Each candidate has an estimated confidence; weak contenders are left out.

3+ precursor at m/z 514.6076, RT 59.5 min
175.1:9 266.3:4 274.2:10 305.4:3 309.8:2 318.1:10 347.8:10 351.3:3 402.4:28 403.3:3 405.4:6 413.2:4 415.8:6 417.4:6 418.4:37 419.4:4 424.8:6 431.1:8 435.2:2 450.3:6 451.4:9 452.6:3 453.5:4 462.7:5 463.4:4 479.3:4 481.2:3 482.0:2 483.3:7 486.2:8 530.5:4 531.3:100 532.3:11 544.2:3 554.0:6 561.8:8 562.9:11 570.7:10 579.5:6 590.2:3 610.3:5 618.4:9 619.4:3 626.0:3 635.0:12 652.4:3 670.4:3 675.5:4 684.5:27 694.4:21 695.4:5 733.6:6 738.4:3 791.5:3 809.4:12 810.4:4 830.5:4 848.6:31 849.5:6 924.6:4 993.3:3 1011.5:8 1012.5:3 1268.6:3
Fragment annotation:
531.3  y4+
418.4  b1+
848.6  b5+
402.4  y3+
684.5  b9++
694.4  y5+
635.0  b8++
809.4  y6+
562.9  y9++
532.3  y4+ 13C
570.7  b7++
347.8  y5++
274.2  y2+
175.1  y1+
618.4  b3+
1011.5  y8+
561.8  b7-H2O++
849.5  b5+ 13C
733.6  b4+
415.8  b5-H2O++
424.8  b5++
405.4  y6++
462.7  y7++
695.4  y5+ 13C
810.4  y6+ 13C
675.5  b9-H2O++
830.5  b5-H2O+
419.4  b1+ 13C
924.6  y7+
1012.5  y8+ 13C
403.3  y3+ 13C
1268.6  b8+
619.4  b3+ 13C
Best hit: (itraq8)-LLSDDYEQVR, probability 99%
PTMs: an iTRAQ 8-plex tag on the N-terminus; Formula: C60[13C]7H108N17[15N]O23; Mass error: -2.0 ppm; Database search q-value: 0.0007

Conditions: Organism: Rattus rattus. Recorded for this sample: material: INS-1E insulinoma cells; strain: INS-1E. Digestion of the proteins employed trypsin. Acquired on LTQ Orbitrap Velos with CID. MS2 resolution: low (0.5 m/z tolerance).